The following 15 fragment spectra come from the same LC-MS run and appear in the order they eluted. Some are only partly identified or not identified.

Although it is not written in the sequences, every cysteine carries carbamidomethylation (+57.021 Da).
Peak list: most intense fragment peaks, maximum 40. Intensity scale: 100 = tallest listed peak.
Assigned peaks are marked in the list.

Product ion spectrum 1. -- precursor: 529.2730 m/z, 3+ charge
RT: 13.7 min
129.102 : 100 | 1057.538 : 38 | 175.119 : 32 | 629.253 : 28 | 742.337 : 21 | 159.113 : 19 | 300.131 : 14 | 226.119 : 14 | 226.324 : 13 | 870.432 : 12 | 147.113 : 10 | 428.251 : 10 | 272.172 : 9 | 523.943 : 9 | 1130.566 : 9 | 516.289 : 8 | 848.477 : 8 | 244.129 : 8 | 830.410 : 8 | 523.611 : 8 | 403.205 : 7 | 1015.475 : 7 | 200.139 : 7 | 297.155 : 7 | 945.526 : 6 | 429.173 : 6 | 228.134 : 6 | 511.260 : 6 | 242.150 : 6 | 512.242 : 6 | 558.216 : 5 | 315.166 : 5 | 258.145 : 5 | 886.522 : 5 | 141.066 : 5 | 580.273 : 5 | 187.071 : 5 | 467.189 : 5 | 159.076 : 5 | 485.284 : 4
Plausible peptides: unidentified
Measured neutral mass: 1584.797 Da

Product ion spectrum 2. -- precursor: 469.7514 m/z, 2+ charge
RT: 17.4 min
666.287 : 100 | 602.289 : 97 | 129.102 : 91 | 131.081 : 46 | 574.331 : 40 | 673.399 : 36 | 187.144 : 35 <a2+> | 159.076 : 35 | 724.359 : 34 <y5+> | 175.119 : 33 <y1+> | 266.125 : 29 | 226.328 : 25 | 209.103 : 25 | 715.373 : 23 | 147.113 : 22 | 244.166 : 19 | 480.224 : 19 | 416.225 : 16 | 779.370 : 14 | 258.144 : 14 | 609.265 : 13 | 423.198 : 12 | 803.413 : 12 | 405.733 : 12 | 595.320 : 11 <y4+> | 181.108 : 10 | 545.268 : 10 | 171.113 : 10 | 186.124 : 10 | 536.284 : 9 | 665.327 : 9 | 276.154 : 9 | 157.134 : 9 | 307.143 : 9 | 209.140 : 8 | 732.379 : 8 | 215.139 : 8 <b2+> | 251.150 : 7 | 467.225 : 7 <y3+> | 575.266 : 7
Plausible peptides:
- TLEKYER (confidence 70%)
- another sequence or form (confidence 30%)
Measured neutral mass: 937.488 Da
Likely also present: HAVDIEEK (2+), giving y1+ 147.113, b2+ 209.103, y2+ 276.154, b4+ 423.198, b5+ 536.284, b6+ 665.327, y6+ 732.379, y7+ 803.413

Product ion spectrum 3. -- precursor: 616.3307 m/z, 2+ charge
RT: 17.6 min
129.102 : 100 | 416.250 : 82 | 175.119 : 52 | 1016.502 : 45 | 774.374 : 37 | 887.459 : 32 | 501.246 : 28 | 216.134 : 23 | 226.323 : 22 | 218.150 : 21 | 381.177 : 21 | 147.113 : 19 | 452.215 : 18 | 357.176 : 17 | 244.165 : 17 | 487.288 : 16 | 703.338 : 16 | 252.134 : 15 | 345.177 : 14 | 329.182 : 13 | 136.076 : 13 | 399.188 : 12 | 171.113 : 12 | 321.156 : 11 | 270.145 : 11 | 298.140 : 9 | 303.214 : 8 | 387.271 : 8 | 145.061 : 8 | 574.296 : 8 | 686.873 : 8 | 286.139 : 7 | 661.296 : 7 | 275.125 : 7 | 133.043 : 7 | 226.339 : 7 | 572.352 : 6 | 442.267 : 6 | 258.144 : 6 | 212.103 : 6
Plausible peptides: unidentified
Measured neutral mass: 1230.647 Da

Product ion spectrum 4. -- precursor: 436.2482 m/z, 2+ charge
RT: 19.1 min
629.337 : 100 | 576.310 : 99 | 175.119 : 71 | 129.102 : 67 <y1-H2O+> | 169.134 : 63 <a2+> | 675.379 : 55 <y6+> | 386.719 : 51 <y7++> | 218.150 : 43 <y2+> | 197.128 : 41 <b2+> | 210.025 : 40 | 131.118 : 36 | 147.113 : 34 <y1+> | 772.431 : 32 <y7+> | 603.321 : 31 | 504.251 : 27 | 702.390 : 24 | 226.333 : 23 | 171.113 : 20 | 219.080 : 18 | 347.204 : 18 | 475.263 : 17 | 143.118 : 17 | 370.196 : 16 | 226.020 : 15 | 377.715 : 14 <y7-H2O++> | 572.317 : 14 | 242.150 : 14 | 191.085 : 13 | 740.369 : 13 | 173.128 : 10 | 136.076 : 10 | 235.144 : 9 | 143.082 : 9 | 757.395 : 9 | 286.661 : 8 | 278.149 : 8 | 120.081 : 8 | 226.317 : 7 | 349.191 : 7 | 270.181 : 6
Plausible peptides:
- VPLTNEAK (confidence 55%)
- another sequence or form (confidence 45%)
Measured neutral mass: 870.482 Da

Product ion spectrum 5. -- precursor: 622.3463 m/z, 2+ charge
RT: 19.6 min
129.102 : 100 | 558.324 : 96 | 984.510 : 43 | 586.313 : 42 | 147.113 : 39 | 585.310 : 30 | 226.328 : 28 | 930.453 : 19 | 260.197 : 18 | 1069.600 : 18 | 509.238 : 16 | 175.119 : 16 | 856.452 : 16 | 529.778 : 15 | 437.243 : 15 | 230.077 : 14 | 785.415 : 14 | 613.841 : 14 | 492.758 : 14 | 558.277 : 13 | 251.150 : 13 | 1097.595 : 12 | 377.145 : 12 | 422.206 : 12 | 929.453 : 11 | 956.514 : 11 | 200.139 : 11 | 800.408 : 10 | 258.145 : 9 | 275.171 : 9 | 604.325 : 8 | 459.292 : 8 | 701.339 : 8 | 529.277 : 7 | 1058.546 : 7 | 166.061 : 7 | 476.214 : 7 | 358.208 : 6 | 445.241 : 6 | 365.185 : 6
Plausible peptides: unknown
Measured neutral mass: 1242.678 Da

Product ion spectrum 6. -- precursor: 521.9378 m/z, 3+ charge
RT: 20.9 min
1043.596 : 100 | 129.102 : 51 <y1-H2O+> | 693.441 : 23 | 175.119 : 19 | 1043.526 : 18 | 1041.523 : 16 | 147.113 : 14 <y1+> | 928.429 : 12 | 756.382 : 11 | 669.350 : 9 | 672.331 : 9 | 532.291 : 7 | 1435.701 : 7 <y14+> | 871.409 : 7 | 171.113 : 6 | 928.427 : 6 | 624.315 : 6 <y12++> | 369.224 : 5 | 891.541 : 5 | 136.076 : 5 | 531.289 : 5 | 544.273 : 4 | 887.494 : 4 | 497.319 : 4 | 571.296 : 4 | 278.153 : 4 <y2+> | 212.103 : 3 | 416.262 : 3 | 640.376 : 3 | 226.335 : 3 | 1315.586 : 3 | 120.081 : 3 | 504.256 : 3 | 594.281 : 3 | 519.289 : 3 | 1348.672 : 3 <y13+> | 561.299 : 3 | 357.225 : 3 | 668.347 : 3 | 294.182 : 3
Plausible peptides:
- KSTPVRSPGGSTMMK (confidence 90%)
Mass error: +0.4 ppm
Species: Rattus norvegicus
Measured neutral mass: 1562.792 Da
Likely also present: KGSEAAQPTPVKPPR (3+), giving y1+ 175.119, y3+ 369.224, y4+ 497.319, b6+ 544.273, b7+ 672.331, y6+ 693.441, y8+ 891.541

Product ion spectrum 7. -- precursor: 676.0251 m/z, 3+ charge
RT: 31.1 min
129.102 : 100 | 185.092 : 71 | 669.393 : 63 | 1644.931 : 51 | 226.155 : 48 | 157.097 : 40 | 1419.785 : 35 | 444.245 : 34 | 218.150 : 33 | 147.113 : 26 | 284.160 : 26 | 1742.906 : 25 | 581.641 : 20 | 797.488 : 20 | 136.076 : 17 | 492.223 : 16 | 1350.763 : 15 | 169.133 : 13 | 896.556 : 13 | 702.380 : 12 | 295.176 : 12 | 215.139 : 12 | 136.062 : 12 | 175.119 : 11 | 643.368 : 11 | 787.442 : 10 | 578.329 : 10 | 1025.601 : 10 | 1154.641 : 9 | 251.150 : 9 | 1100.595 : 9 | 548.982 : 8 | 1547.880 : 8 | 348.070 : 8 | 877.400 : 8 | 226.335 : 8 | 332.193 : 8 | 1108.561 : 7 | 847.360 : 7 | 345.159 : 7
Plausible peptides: unknown
Measured neutral mass: 2025.053 Da

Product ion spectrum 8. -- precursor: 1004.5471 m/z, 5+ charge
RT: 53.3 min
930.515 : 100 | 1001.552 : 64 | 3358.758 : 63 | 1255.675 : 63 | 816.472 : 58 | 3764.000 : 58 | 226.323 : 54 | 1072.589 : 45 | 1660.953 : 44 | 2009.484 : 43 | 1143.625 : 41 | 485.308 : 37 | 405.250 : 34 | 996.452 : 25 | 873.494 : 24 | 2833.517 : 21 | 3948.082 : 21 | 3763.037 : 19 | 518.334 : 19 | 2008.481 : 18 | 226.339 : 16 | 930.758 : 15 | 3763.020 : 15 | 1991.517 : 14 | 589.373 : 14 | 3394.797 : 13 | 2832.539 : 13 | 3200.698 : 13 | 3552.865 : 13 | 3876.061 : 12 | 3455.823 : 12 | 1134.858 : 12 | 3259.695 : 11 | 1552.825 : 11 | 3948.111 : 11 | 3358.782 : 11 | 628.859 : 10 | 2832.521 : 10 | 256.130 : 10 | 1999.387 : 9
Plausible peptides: none found
Measured neutral mass: 5017.699 Da

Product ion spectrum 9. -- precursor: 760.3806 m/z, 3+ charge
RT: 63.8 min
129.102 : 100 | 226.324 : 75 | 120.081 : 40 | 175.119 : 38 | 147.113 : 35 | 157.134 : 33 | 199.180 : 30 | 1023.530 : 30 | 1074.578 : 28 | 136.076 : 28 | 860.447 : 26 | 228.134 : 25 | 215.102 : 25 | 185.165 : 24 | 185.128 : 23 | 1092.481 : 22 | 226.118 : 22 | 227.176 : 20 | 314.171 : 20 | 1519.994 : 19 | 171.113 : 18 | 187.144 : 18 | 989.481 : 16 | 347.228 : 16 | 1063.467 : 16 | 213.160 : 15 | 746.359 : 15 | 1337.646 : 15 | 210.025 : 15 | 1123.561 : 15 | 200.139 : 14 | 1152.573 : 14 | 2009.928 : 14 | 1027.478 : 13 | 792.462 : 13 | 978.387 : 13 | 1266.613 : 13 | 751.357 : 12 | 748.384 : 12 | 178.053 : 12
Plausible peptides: unassigned
Measured neutral mass: 2278.120 Da

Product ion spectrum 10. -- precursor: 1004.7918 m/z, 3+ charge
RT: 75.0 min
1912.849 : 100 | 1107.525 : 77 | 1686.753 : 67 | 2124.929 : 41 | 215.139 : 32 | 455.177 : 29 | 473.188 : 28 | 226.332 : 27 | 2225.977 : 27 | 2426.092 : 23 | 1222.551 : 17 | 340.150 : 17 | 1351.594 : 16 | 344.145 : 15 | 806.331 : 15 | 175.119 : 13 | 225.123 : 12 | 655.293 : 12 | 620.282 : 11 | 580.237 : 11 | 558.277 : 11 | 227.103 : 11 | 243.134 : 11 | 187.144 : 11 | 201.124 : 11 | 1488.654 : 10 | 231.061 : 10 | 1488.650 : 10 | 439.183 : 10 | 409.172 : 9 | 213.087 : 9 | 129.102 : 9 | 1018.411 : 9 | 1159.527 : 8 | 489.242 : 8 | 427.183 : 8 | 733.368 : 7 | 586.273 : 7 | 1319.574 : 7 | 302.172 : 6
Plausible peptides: unassigned
Measured neutral mass: 3011.354 Da

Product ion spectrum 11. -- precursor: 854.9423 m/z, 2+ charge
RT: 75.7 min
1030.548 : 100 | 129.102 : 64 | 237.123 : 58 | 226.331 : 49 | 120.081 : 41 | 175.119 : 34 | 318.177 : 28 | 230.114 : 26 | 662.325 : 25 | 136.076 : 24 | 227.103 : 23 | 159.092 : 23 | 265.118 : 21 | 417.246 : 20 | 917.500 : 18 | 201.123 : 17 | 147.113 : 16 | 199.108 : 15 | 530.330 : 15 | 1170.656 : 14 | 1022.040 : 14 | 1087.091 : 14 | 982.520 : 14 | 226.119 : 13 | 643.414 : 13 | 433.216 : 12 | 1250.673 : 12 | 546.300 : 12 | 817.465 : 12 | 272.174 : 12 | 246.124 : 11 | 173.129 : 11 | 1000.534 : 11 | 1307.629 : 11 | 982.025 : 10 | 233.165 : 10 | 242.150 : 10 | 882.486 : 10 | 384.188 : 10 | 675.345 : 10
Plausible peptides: none found
Measured neutral mass: 1707.870 Da

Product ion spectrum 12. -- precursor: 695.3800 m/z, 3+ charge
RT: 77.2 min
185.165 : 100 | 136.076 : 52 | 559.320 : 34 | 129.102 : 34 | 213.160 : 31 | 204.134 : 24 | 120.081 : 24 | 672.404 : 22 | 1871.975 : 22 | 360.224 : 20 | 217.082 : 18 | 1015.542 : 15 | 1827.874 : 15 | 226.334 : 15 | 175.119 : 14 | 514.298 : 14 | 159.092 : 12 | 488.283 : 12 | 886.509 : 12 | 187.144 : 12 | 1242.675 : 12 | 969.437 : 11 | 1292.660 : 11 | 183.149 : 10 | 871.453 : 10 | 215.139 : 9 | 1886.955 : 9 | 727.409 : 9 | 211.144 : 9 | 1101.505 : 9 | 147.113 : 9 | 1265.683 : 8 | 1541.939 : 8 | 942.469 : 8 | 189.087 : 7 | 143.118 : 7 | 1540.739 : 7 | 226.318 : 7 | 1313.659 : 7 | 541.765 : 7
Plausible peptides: no reliable match
Measured neutral mass: 2083.118 Da

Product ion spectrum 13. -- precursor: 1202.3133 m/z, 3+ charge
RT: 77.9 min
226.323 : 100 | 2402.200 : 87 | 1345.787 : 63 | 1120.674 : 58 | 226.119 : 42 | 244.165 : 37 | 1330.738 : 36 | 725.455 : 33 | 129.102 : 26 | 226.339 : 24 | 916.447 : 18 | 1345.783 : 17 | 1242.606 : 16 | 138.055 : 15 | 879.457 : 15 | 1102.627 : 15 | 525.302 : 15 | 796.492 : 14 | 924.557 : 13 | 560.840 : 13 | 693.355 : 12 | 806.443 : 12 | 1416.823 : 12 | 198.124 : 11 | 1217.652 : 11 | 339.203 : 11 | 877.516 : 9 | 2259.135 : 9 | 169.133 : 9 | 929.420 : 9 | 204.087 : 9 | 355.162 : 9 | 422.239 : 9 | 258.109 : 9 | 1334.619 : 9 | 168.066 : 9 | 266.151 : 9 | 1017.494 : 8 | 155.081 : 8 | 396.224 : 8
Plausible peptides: unidentified
Measured neutral mass: 3603.918 Da
Part of the spectrum fits: EAKPVPQEPQILPSVSTEQEAPQPVQAPASLLPK (3+), giving y2+ 244.165, b5+ 525.302, y7+ 725.455, y8+ 796.492, b8+ 879.457, y9+ 924.557, y11+ 1120.674, b11+ 1217.652, b12+ 1330.738, y13+ 1345.783, y14+ 1416.823

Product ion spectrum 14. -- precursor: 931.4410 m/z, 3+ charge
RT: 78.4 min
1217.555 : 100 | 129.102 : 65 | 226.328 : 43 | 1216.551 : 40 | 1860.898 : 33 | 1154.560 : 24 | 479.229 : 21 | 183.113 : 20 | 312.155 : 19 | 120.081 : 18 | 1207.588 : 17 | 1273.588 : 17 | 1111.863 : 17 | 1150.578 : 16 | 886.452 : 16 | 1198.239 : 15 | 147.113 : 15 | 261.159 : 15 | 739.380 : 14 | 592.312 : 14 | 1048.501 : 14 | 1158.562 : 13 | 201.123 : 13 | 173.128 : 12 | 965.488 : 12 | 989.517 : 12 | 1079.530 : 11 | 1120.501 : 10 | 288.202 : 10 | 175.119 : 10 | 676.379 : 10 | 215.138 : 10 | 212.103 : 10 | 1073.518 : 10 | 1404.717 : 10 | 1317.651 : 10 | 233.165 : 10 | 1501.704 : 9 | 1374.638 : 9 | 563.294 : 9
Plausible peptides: no peptide assigned
Measured neutral mass: 2791.301 Da

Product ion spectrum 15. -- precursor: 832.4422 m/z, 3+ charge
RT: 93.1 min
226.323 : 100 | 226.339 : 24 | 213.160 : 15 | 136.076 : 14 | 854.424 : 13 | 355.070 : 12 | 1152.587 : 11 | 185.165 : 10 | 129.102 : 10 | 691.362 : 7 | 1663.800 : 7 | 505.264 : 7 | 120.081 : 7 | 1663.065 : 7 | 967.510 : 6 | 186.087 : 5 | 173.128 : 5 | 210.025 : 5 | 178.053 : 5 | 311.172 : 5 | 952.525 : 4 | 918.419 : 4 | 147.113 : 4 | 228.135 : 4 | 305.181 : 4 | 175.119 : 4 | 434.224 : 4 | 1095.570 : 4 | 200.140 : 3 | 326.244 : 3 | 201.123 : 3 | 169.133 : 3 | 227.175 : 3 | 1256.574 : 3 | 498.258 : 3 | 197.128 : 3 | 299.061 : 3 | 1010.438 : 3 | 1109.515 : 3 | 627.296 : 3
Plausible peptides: unassigned
Measured neutral mass: 2494.305 Da

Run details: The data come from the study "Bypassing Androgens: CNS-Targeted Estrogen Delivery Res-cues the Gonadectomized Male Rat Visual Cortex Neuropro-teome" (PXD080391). Material from Rattus norvegicus was analysed. The study asks how androgen deprivation by orchiectomy changes the visual cortex proteome of male Brown Norway rats. It also tests whether brain-targeted estradiol delivery from DHED prodrug eye drops reverses these changes. The discovery comparison is intact (naive) versus orchiectomized rats, n=5 each; a second set compares orchiectomized rats given DHED or vehicle eye drops for 21 days. Conditions of this sample: strain: Brown Norway; material: visual cortex. Digest: trypsin. The peptides were measured on Orbitrap Exploris 480.